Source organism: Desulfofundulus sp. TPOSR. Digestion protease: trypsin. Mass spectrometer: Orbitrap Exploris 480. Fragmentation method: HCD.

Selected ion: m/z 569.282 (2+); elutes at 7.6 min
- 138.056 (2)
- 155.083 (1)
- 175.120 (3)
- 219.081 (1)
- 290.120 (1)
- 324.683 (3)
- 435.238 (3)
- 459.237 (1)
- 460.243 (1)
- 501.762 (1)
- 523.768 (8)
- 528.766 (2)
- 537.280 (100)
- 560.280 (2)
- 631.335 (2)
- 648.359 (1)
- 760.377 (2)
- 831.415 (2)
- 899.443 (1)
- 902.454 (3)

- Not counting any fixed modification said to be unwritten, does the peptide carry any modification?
  Yes. What should be reported: oxidation on M2.

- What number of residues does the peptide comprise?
  Number of residues: 10.

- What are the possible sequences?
  AM(ox)AAEGRPYR
Probability: 99%
Also possible: n/a

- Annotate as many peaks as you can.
  y1	175.120
y3	435.238
y5	648.359
y5++	324.683
y8++	460.243
b2	219.081
b3	290.120
y5-NH3	631.335
y6-NH3	760.377
y7-NH3	831.415
y8-NH3	902.454
b2-CH4SO	155.083
b9-CH4SO	899.443
prec-CH4SO++	537.280
prec-H2O++	560.280

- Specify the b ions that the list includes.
  b2 and b3.

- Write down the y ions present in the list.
  y1, y3, y5 and y8.

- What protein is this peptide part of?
  Phosphoribosylamine--glycine ligase (purD, A0A6N7IU77, Desulfofundulus thermobenzoicus), residues 256 to 265; the same sequence is also encoded elsewhere (other genes: 1).

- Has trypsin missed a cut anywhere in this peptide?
  None were missed.